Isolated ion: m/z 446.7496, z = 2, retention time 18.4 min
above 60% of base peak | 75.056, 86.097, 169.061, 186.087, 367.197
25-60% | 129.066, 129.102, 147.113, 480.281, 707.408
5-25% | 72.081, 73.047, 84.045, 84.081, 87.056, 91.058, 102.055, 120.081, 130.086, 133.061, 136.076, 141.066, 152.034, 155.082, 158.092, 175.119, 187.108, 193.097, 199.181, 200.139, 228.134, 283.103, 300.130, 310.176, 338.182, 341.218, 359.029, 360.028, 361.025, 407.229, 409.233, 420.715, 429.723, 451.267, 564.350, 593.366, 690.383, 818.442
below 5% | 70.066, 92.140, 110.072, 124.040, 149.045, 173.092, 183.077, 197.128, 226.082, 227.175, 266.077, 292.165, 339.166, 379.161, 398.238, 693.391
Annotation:
84.045 imm. Q-17
84.081 imm. K-17
86.097 imm. L/I
87.056 imm. N
129.102 y1-18
130.086 y1-17
136.076 imm. Y
147.113 y1
158.092 a2
169.061 b2-17
186.087 b2
199.181 int. LL-28
200.139 int. NL-28
227.175 int. LL
228.134 int. NL
283.103 b3-17
292.165 y2-18
300.130 b3
310.176 y2
341.218 int. NLL
367.197 y3
398.238 int. NLLG
480.281 y4
593.366 y5
690.383 y6-17
707.408 y6
818.442 y7-17
Sequence: GQNLLGYK
Est. probability: 99%
Chemical formula: C40H65N11O12; Precursor mass error: +3.6 ppm; Intensity explained: 66%; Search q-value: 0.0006; Order not fixed by the main ion series: G1-Q2

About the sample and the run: Experimental condition: organism: SEM1b microbial consortium (Ruminiclostridium thermocellum, Coprothermobacter proteolyticus, Methanothermobacter thermautotrophicus and others); material: cells from culture; medium: spruce cellulose medium; time: 38 h. Enzymatic digestion was performed using trypsin. The peptide ions were fragmented by HCD; the mass spectrometer was Q Exactive.